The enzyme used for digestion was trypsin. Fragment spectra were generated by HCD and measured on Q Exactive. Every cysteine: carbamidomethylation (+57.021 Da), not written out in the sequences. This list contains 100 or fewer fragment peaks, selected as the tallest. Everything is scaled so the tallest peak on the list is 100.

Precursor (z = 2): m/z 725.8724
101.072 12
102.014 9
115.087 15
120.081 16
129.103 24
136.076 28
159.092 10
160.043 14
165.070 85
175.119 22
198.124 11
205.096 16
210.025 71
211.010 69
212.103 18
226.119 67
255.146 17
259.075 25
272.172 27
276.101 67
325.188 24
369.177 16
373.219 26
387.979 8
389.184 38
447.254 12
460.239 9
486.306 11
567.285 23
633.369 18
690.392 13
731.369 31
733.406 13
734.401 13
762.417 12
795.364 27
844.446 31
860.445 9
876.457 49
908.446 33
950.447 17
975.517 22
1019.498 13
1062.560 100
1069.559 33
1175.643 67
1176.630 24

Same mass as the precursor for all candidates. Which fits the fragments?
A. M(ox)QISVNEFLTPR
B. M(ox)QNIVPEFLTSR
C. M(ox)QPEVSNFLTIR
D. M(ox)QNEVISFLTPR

Final answer: A, M(ox)QISVNEFLTPR.

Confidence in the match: very strong
Marked peaks: 101.072 = imm(Q) | 120.081 = imm(F) | 175.119 = y_1 | 212.103 = b_2-CH4SO | 255.146 = y_2-NH3 | 259.075 = b_2-NH3 | 272.172 = y_2 | 276.101 = b_2 | 325.188 = b_3-CH4SO | 373.219 = y_3 | 389.184 = b_3 | 486.306 = y_4 | 633.369 = y_5 | 762.417 = y_6 | 876.457 = y_7 | 975.517 = y_8 | 1062.560 = y_9 | 1175.643 = y_10